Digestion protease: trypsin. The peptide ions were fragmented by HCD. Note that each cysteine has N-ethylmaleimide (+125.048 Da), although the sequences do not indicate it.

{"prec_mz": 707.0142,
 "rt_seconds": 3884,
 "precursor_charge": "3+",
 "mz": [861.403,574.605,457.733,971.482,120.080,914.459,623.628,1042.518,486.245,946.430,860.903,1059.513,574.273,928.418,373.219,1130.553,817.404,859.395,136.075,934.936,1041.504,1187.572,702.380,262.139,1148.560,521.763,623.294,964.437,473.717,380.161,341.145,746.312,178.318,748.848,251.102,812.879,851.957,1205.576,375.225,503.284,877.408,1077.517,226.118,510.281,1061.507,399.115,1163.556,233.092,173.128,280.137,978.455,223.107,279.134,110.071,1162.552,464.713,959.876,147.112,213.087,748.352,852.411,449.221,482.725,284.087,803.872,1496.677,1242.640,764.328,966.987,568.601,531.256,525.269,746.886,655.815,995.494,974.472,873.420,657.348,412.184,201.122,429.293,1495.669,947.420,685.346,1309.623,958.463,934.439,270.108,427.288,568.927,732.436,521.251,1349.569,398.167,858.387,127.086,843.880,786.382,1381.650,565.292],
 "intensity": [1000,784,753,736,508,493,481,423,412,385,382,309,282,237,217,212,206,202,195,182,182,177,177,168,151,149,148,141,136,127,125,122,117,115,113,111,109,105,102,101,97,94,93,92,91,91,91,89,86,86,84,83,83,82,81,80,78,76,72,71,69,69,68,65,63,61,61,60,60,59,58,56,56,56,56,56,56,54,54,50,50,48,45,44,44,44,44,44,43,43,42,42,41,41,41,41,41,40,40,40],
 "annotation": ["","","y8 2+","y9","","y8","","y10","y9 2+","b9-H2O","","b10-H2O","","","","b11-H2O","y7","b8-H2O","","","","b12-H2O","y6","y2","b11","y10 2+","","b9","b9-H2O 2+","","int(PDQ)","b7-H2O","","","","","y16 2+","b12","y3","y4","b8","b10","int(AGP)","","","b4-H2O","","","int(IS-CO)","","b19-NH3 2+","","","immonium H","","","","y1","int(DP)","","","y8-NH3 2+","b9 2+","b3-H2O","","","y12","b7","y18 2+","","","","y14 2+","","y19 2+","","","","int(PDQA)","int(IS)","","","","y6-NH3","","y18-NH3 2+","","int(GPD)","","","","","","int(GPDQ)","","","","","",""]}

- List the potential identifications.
  EGDDPLHISIAGPDQAQIDK (0.99)

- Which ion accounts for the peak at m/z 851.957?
  m/z 851.957 corresponds to y16 2+, i.e. the last 16 residues (PLHISIAGPDQAQIDK), charge 2+.